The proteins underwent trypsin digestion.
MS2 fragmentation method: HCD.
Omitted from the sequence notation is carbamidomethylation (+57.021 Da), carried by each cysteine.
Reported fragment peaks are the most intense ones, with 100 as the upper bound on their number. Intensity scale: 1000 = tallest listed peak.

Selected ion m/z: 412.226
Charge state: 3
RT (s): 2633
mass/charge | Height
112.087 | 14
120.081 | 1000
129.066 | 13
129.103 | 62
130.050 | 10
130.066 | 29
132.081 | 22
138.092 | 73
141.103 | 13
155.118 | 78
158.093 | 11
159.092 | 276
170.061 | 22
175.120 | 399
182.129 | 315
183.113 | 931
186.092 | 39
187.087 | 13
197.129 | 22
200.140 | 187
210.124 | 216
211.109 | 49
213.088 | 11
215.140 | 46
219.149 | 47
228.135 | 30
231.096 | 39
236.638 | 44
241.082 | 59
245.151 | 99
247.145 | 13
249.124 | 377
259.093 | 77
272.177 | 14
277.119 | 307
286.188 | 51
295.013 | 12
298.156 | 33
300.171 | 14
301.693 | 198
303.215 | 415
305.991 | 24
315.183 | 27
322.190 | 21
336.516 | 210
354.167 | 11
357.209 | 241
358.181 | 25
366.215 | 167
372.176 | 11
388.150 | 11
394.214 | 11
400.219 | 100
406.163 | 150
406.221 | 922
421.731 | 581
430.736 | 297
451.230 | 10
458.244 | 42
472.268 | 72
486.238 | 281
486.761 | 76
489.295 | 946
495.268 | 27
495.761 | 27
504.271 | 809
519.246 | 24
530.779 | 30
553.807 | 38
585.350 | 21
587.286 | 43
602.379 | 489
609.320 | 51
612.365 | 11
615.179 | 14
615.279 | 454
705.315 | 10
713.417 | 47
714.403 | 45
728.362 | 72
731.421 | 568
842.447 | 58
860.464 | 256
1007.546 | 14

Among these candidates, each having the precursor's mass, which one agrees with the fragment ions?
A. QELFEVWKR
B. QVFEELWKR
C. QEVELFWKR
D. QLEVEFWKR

B; QVFEELWKR. Compare the matched b and y ions: 6 for A, 14 for B, 6 for C and 6 for D.

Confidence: very strong, 99%
Peak assignments: 112.087 = imm. R-NH3, 120.081 = imm. F, 158.093 = y1-NH3+, 159.092 = imm. W, 175.120 = y1+, 200.140 = a2+, 210.124 = b2-H2O+, 211.109 = b2-NH3+, 219.149 = int(VF-CO), 228.135 = b2+, 231.096 = int(EE-CO), 236.638 = y3-NH3++, 241.082 = int(EE-H2O), 245.151 = y3++, 247.145 = int(VF), 249.124 = int(FE-CO), 259.093 = int(EE), 272.177 = int(LW-CO), 277.119 = int(FE), 286.188 = y2-NH3+, 300.171 = int(LW), 301.693 = y4++, 303.215 = y2+, 315.183 = int(WK), 336.516 = y7+++, 354.167 = int(EEL-H2O), 357.209 = y5-H2O++, 358.181 = b3-NH3+, 366.215 = y5++, 372.176 = int(EEL), 388.150 = int(FEE-H2O), 406.163 = int(FEE), 406.221 = parent-H2O+++, 421.731 = y6-H2O++, 430.736 = y6++, 472.268 = y3-NH3+, 486.238 = b4-H2O+, 489.295 = y3+, 495.268 = y7-H2O++, 495.761 = y7-NH3++, 504.271 = y7++, 519.246 = int(FEEL), 530.779 = b8++, 553.807 = y8++, 585.350 = y4-NH3+, 602.379 = y4+, 615.279 = b5-H2O+, 713.417 = y5-H2O+, 728.362 = b6-H2O+, 731.421 = y5+, 842.447 = y6-H2O+, 860.464 = y6+